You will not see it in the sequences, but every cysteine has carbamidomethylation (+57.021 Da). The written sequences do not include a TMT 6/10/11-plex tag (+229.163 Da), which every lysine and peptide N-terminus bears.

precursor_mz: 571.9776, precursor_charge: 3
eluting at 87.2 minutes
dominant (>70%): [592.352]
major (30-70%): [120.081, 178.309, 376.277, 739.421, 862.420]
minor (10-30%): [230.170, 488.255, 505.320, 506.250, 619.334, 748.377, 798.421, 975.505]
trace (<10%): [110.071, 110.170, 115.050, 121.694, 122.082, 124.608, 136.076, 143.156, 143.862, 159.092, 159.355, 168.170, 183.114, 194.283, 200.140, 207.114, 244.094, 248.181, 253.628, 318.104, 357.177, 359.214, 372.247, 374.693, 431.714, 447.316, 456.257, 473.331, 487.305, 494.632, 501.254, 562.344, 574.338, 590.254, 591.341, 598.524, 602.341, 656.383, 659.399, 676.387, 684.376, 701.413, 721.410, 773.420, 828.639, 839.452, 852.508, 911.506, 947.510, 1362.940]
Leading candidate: EM(ox)LENLFSEK (very high)
Modified residues: oxidation on M2 | Monoisotopic mass: 1712.9061 Da | Error: +2.9 ppm | Explained intensity: 70% | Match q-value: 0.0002 | Observed mass: 1712.911 Da | Order taken from the database: none
Explained peaks: 376.277 (y1), 505.320 (y2), 592.352 (y3), 739.421 (y4), 852.508 (y5), 359.214 (b1), 506.250 (b2), 619.334 (b3), 748.377 (b4), 862.420 (b5), 975.505 (b6), 487.305 (y2-H2O), 574.338 (y3-H2O), 721.410 (y4-H2O), 684.376 (b4-CH4SO), 798.421 (b5-CH4SO), 911.506 (b6-CH4SO), 591.341 (a3), 947.510 (a6), 244.094 (internal EN), 357.177 (internal LEN), 120.081 (immonium F), 230.170 (whole tag)

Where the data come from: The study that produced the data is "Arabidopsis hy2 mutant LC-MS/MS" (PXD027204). Organism: Arabidopsis thaliana. Sample conditions: strain: Col-4; material: seedlings; genotype: wild type; medium: half-strength Murashige and Skoog, 1% sucrose, agar; fraction: 5. enzyme=trypsin. Instrument used: Orbitrap Fusion Lumos. Fragmentation used: HCD.